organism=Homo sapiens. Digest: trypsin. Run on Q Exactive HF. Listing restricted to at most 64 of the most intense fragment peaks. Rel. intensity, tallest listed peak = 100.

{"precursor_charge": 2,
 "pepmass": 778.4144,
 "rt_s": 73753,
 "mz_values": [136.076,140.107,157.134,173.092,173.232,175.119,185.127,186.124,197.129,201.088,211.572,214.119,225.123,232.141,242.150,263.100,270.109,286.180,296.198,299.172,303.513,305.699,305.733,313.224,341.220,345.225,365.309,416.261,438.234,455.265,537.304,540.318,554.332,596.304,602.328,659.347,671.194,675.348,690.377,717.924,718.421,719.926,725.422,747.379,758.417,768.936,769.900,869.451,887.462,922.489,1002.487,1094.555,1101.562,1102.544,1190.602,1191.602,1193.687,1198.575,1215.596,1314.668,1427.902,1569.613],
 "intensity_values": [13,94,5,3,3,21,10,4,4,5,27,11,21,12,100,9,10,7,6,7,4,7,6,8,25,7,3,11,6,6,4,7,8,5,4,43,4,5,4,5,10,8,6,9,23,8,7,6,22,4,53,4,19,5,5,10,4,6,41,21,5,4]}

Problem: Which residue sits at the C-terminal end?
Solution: Arginine (R)

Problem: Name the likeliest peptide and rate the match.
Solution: {"GK(prop)VNVDEVGGEALGR": "90%"}

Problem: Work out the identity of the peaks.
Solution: y1 (175.12), y2 (232.14), y3 (345.23), y4 (416.26), y6 (602.33), y7 (659.35), y8 (758.42), y9 (887.46), y10 (1002.49), y11 (1101.56), y12 (1215.60), y13 (1314.67), b2 (242.15), b3 (341.22), b4 (455.27), b5 (554.33), y9-H2O (869.45), y12-NH3 (1198.58), b2-NH3 (225.12), b4-NH3 (438.23), b5-NH3 (537.30), a3 (313.22), parent-NH3++ (769.90), internal-AL-CO (157.13), internal-EA-CO (173.09), internal-AL (185.13), internal-VN-CO (186.12), internal-EA (201.09), internal-VN (214.12)